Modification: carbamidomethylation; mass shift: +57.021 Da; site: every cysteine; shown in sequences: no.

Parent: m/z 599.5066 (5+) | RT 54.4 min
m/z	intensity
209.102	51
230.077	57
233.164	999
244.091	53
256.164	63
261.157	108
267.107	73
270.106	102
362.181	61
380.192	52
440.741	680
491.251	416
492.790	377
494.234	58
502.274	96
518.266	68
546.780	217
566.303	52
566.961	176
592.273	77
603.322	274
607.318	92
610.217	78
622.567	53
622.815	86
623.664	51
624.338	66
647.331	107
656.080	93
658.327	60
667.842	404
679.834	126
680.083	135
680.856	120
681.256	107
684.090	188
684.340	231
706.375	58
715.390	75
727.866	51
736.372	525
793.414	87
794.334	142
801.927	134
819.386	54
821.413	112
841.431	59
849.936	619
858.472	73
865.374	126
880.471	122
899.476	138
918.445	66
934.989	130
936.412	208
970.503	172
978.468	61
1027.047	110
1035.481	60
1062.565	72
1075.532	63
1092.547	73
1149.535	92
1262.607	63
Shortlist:
1) FINDQDHALAAVGGIHELPDYTWVRR | 0.99
PTMs: none
Calculated mass: 2992.4944 Da
Backbone bonds with an ion: 13 of 25
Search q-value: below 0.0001
From protein: mitochondrial processing peptidase (PHATRDRAFT_20787, B7G150)
Protein positions: 441-466
Organism: Phaeodactylum tricornutum
Order taken from the database: F1-I2, N3-H7, G14-I15, P19-D20, Y21-R26
Labelled peaks: 880.471 (y6), 440.741 (y6^2), 1092.547 (y8 +PD), 546.780 (y8^2), 603.322 (y9^2 +L), 667.842 (y10^2 +E), 736.372 (y11^2 +H), 491.251 (y11^3), 821.413 (y13^2 +GI), 849.936 (y14^2 +G), 566.961 (y14^3), 899.476 (y15^2 +V), 934.989 (y16^2 +A), 623.664 (y16^3), 970.503 (y17^2 +A), 647.331 (y17^3), 1027.047 (y18^2 +L), 1062.565 (y19^2 +A), 261.157 (b2 +FI), 978.468 (y7-NH3), 1075.532 (y8-NH3), 727.866 (y11-NH3^2), 841.431 (y14-NH3^2), 233.164 (a2), 209.102 (internal HA), 230.077 (internal ND), 244.091 (internal DQ), 256.164 (internal ALA), 267.107 (internal HE), 362.181 (internal IHE-H2O), 380.192 (internal IHE)

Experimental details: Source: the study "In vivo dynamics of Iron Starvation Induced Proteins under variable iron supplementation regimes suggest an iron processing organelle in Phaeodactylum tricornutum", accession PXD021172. The sample was obtained from Phaeodactylum tricornutum. Recorded for this sample: material: cells. Digestion: trypsin. Data acquired on Q Exactive Plus.